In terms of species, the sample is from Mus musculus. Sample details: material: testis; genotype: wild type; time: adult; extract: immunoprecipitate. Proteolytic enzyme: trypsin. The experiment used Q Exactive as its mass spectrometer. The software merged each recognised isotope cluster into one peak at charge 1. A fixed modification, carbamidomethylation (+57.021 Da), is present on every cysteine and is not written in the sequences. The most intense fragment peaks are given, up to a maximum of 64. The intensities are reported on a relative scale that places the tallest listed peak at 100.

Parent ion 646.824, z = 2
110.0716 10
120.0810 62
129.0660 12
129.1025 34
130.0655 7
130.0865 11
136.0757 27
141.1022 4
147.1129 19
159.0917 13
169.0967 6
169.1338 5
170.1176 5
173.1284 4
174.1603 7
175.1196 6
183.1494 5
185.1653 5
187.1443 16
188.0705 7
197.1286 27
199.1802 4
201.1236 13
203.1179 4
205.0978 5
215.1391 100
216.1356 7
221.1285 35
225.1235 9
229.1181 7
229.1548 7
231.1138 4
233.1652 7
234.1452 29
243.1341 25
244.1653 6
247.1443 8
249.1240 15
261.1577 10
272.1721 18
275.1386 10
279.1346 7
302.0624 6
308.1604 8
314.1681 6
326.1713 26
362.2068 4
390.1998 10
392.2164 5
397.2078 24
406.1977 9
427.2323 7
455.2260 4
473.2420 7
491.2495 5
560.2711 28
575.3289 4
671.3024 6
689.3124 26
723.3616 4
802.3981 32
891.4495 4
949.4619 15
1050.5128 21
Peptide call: EITFLEYYSK, probability 0.99
Molecular formula: C62H89N11O19
Cleavages seen: 8 of 9
Protein's organism: Mus musculus
Measured neutral mass: 1291.633 Da
Identified fragments: 120.0810 = Imm-F, 129.1025 = y1-H2O, 130.0865 = y1-NH3, 136.0757 = Imm-Y, 147.1129 = y1, 215.1391 = a2, 216.1356 = y2-H2O, 221.1285 = internal TF-CO, 225.1235 = b2-H2O, 231.1138 = internal TF-H2O, 233.1652 = internal FL-CO, 234.1452 = y2, 243.1341 = b2, 249.1240 = internal TF, 261.1577 = internal FL, 326.1713 = b3-H2O, 362.2068 = internal ITF, 390.1998 = internal FLE, 397.2078 = y3, 406.1977 = internal LEY, 473.2420 = b4-H2O, 491.2495 = b4, 560.2711 = y4, 671.3024 = y5-H2O, 689.3124 = y5, 802.3981 = y6, 949.4619 = y7, 1050.5128 = y8